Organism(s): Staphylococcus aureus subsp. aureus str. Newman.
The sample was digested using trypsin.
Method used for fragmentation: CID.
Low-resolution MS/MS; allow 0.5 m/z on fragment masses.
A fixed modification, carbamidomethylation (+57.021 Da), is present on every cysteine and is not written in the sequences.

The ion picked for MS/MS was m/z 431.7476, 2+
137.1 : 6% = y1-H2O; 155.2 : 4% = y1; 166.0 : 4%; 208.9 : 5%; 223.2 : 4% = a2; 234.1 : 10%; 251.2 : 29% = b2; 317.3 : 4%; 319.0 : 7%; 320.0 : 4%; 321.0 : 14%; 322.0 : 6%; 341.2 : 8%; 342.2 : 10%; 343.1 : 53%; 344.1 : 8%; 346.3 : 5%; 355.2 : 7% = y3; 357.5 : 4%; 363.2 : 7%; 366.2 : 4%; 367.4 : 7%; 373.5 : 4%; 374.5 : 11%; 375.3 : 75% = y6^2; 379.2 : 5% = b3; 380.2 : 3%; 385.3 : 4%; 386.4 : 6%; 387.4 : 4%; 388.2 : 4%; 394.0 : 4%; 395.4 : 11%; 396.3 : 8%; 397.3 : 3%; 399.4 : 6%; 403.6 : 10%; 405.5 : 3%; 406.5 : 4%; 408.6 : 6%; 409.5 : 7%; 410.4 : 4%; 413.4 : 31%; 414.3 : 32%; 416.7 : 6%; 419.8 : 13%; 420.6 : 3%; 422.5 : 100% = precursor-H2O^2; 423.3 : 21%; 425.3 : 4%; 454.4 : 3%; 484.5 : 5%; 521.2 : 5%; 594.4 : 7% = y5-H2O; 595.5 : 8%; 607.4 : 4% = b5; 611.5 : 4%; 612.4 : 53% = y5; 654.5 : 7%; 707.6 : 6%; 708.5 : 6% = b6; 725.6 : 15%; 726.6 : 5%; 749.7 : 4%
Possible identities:
1. IHQEVTK(+8.01) - 99%
Modifications: a heavy SILAC label on K7
Calculated mass: 861.4800 Da
Matched intensity: 41%
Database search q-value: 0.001
Protein: Acetyl-coenzyme A carboxylase carboxyl transferase subunit beta (accD, A6QHN5)
Location: 279-285
Organism: Staphylococcus aureus
Order taken from the database: none